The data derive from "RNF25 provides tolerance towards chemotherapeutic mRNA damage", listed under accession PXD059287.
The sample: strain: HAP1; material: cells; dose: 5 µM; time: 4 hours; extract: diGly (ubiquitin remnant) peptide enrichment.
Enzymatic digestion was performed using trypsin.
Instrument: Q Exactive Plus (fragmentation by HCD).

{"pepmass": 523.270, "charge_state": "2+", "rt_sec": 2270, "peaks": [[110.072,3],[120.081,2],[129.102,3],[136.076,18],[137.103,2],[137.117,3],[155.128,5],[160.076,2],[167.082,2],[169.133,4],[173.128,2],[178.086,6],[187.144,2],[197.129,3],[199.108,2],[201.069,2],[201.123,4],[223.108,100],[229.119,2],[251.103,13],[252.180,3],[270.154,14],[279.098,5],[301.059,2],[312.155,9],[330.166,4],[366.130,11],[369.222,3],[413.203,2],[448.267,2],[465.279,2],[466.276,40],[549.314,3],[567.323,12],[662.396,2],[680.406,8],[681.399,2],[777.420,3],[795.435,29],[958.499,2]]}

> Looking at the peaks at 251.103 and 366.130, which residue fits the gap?
The interval measures 115.027 and matches aspartate (D), residue mass 115.027.

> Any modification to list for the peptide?
Yes, as follows: a heavy SILAC label on K9.

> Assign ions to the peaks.
155.128: y1 +K(+8), 270.154: y2 +D, 369.222: y3 +V, 466.276: y4 +P, 567.323: y5 +T, 680.406: y6 +L, 795.435: y7 +D, 958.499: y8 +Y, 251.103: b2 +SY, 366.130: b3 +D, 137.117: y1-H2O, 448.267: y4-H2O, 549.314: y5-H2O, 662.396: y6-H2O, 777.420: y7-H2O, 223.108: a2, 169.133: int. PV-CO, 197.129: int. PV, 199.108: int. TP, 201.123: int. DL-CO, 229.119: int. DL, 279.098: int. YD, 312.155: int. PVD, 330.166: int. DLT, 413.203: int. TPVD, 136.076: imm. Y

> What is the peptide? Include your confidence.
SYDLTPVDK(+8) 99%

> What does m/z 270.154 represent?
At m/z 270.154 the ion is y2, which denotes the last 2 residues (DK), charge 1+.

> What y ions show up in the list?
y1, y2, y3, y4, y5, y6, y7 and y8.

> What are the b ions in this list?
b2 and b3.